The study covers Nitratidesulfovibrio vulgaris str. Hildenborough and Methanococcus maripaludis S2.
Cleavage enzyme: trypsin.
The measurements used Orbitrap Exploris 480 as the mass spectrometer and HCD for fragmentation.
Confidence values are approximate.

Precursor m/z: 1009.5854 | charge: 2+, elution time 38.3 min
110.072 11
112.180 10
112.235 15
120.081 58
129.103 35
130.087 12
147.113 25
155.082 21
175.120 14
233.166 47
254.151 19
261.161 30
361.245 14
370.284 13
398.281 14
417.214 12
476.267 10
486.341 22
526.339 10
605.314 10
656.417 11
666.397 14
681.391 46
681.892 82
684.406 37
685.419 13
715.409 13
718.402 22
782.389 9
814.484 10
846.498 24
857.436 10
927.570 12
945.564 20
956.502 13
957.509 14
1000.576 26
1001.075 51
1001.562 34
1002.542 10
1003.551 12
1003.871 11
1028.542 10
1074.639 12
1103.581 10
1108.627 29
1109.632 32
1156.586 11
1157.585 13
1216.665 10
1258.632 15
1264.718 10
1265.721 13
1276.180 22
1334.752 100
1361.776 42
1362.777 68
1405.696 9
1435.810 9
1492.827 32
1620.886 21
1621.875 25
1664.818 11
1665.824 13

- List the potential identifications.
  KLGVQGTPYFLVNDLVVR
Confidence in the match: firm

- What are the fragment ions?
  120.081 -> imm F | 175.120 -> y1 | 370.284 -> a4 | 398.281 -> b4 | 486.341 -> y4 | 526.339 -> b5 | 656.417 -> a7 | 666.397 -> b7-H2O | 684.406 -> b7 | 715.409 -> y6 | 718.402 -> y12^2 | 814.484 -> y7 | 927.570 -> y8 | 1000.576 -> prec-H2O^2 | 1001.075 -> prec-NH3^2 | 1074.639 -> y9 | 1334.752 -> y11 | 1435.810 -> y12 | 1492.827 -> y13 | 1620.886 -> y14
Probable second peptide in the scan: FLSQPFHVAETFTGTPGVYVKLEDTIK, 3+, precursor 1008.87. Ions: 147.113 -> y1 | 261.161 -> b2 | 361.245 -> y3 | 605.314 -> y5 | 846.498 -> y7 | 857.436 -> b7 | 945.564 -> y8 | 956.502 -> b8 | 1108.627 -> y9 | 1156.586 -> b10 | 1264.718 -> y11 | 1361.776 -> y12